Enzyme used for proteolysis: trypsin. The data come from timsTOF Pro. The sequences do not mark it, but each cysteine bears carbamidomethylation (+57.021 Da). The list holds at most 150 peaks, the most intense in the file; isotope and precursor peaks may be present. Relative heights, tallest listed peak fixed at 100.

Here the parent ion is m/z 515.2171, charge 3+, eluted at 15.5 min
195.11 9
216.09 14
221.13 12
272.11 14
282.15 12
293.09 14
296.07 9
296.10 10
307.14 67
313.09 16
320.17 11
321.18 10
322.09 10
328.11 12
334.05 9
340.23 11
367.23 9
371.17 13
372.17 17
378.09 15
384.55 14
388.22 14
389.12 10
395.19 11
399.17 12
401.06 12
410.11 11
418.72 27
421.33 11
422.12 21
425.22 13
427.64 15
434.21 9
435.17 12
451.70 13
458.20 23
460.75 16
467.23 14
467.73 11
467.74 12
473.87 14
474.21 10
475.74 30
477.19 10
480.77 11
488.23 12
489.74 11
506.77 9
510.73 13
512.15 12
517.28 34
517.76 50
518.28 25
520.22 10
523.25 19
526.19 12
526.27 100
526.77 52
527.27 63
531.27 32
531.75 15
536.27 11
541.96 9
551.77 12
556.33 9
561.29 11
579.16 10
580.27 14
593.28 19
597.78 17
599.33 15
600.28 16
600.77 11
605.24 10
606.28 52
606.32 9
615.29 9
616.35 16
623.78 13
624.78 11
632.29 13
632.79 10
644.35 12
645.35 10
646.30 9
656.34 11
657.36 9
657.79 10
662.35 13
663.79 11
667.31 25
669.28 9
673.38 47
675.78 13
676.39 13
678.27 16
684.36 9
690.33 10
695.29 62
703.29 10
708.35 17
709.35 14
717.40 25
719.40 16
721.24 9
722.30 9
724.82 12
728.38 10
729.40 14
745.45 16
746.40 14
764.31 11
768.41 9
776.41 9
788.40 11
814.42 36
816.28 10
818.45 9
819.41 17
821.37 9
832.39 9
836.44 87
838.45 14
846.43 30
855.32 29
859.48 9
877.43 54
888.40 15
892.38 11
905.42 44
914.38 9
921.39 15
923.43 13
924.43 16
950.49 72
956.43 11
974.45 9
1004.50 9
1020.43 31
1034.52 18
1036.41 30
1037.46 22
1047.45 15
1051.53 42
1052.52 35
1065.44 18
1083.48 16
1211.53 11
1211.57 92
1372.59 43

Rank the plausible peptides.
GDCCTNYRPLCK
Chance of being right: 99%

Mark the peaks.
y2 307.14; y6^2 418.72; internal NYR 434.21; y7-NH3^2 467.23; y7-NH3^2 13C 467.73; y7^2 475.74; y4 517.28; y8-NH3^2 517.76; y8^2 526.27; y8^2 13C 526.77; internal RPLC 527.27; internal NYRP 531.27; y9^2 606.28; y5 673.38; y6-NH3 819.41; y6 836.44; y7 950.49; y8 1051.53; y8 13C 1052.52; y9 1211.57

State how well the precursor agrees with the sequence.
Expected m/z 515.2199; deviation -5.4 ppm.

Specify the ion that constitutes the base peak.
The m/z 526.27 peak is y8^2, meaning the last 8 residues (TNYRPLCK), charge 2+.